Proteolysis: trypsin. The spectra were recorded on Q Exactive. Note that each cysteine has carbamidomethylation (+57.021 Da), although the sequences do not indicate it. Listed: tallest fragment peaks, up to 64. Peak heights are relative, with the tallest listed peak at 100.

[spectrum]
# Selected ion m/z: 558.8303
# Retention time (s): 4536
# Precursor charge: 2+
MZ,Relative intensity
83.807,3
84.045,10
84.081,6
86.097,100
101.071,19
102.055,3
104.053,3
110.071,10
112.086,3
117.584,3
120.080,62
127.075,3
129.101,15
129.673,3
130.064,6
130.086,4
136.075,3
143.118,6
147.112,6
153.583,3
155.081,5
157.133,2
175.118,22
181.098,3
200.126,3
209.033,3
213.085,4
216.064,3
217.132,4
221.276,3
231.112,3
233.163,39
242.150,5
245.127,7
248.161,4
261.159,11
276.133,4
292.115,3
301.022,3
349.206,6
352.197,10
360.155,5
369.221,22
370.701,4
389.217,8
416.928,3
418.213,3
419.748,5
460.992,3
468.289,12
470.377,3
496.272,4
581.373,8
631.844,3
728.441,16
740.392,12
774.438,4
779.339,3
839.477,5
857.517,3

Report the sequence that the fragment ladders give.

A precursor at m/z 558.8303 with charge 2+ means a neutral mass of 1115.646 Da.

y fragments, read from the C-terminus, starting with one water and one proton (19.018):
y1 175.118: +156.100 = R
y3 369.221: +194.103 = a mass that would fit P + P
y4 468.289: +99.068 = V
y5 581.373: +113.084 = L/I
y6 728.441: +147.068 = F
Mass difference, last y ion to MH+: 388.21 = an open gap

Beginning at a proton (1.007), read the b ions from the N-terminus:
b2 261.159: +260.152 = tentatively F + L/I, order unknown
b3 389.217: +128.058 = Q

Result: (260.152 Da)QFLV(194.103 Da)R, incomplete where a mass is shown. Leu and Ile weigh the same, so both are written L.

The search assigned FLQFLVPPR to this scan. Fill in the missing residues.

Gap 260.152 -> FL (260.152)
Gap 194.103 -> PP (194.106)
Calculated mass 1115.649 Da; observed 1115.646 Da.

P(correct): 0.99
Peak assignments: 84.045 (imm. Q-NH3), 86.097 (imm. L/I), 101.071 (imm. Q), 112.086 (imm. R-NH3), 120.080 (imm. F), 175.118 (y1), 233.163 (a2), 242.150 (int(LQ)), 261.159 (b2), 276.133 (int(QF)), 352.197 (y3-NH3), 369.221 (y3), 389.217 (b3), 468.289 (y4), 581.373 (y5), 728.441 (y6), 839.477 (y7-NH3)